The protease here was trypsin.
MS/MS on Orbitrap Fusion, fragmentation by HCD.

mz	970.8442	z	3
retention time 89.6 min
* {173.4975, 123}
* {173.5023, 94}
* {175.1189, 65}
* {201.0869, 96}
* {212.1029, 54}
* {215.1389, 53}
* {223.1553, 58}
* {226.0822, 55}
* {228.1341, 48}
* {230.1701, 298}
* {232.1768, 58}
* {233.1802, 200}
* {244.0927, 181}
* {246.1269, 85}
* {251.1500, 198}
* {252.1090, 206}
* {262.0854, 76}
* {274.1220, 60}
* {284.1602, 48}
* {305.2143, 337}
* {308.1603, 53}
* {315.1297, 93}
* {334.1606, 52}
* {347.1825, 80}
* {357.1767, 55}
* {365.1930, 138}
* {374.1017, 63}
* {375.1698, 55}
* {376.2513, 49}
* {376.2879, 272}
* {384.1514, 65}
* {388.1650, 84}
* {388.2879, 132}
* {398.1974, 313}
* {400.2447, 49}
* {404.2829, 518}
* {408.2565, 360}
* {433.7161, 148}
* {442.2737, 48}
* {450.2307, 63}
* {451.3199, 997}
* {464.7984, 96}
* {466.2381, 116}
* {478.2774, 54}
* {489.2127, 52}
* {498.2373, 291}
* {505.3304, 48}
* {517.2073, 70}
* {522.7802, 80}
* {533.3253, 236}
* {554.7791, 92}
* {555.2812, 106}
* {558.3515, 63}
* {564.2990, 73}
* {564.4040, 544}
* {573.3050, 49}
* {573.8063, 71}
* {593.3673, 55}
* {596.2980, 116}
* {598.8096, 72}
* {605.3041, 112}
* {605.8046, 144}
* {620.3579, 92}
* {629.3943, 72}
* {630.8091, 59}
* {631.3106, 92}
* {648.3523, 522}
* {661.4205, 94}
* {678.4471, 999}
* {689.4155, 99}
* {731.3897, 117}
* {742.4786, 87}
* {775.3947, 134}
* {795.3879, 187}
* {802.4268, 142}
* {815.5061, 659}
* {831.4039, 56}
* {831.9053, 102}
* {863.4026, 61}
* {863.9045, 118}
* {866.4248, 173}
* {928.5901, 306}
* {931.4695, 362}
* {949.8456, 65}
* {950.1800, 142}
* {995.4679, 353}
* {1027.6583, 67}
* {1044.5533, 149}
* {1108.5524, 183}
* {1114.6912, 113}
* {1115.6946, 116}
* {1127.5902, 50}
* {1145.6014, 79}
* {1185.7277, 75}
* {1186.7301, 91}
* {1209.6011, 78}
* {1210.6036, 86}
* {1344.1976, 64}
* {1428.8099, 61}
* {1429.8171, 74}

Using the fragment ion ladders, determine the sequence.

Precursor m/z = 970.8442, charge = 3+, neutral mass = 2909.511 Da.

y series from the C-terminal end, starting value H2O + H+ (19.018):
y1 451.3199: +432.3021 = K(+304.21)
y2 564.4040: +113.0841 = L/I
y3 678.4471: +114.0431 = N
y4 815.5061: +137.0590 = H
y5 928.5901: +113.0840 = L/I
y6 1027.6583: +99.0682 = V
y7 1114.6912: +87.0329 = S
y8 1185.7277: +71.0365 = A
y10 1428.8099: +243.0822 = a gap (could be D + Q, or E + N, or G + W, in either order)
Subtract the last y ion from the whole peptide (MH+): 1481.71 = a gap, left open

b ladder (N-terminus first), start = proton (1.007):
b1 404.2829: +403.2756 = V with the terminal +304.21
b2 533.3253: +129.0424 = E
b3 648.3523: +115.0270 = D
b4 795.3879: +147.0356 = M(+15.99)
b5 866.4248: +71.0369 = A
b6 995.4679: +129.0431 = E
b7 1108.5524: +113.0845 = L/I
b8 1209.6011: +101.0487 = T

Joining the ladders at b 1209.6011 and y 1428.8099: 273.11 = a gap (could be C(+57.02) + L/I, or S + W, in either order)

Together the steps give (+304.21)-VEDM(+15.99)AELT{273.11}{243.0822}ASVLHNLK(+304.21), with each open stretch written as its mass. Read L as L or I.

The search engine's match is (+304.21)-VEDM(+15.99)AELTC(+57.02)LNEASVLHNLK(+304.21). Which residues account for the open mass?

C(+57.02)L accounts for the 273.11 gap (calc. 273.115).
NE accounts for the 243.0822 gap (calc. 243.086).
Total: 2909.512 Da calculated, 2909.511 Da from the precursor.

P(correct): 99%
Fragment assignments:
internal-AE: 201.0869
internal-LT: 215.1389
internal-LH-CO: 223.1553
internal-NE-H2O: 226.0822
internal-LN: 228.1341
internal-NE: 244.0927
internal-C(+57.02)L-CO: 246.1269
internal-LH: 251.1500
internal-HN: 252.1090
internal-TC(+57.02): 262.0854
internal-C(+57.02)L: 274.1220
whole tag: 305.2143
internal-NEA: 315.1297
internal-LNE: 357.1767
internal-LHN: 365.1930
internal-LTC(+57.02): 375.1698
a(1): 376.2879
internal-C(+57.02)LN: 388.1650
b(1): 404.2829
y(4)²⁺: 408.2565
y(1): 451.3199
y(5)²⁺: 464.7984
internal-LHNL: 478.2774
internal-TC(+57.02)LN: 489.2127
a(2): 505.3304
internal-C(+57.02)LNE: 517.2073
b(2): 533.3253
y(2): 564.4040
y(8)²⁺: 593.3673
a(3): 620.3579
b(3): 648.3523
y(3)-NH3: 661.4205
y(3): 678.4471
b(4)-CH4SO: 731.3897
b(4): 795.3879
b(5)-CH4SO: 802.4268
y(4): 815.5061
b(5): 866.4248
y(5): 928.5901
b(6)-CH4SO: 931.4695
b(6): 995.4679
y(6): 1027.6583
b(7)-CH4SO: 1044.5533
b(7): 1108.5524
y(7): 1114.6912
y(7) iso1: 1115.6946
b(8)-CH4SO: 1145.6014
y(8): 1185.7277
y(8) iso1: 1186.7301
b(8): 1209.6011
b(8) iso1: 1210.6036
y(10): 1428.8099
y(10) iso1: 1429.8171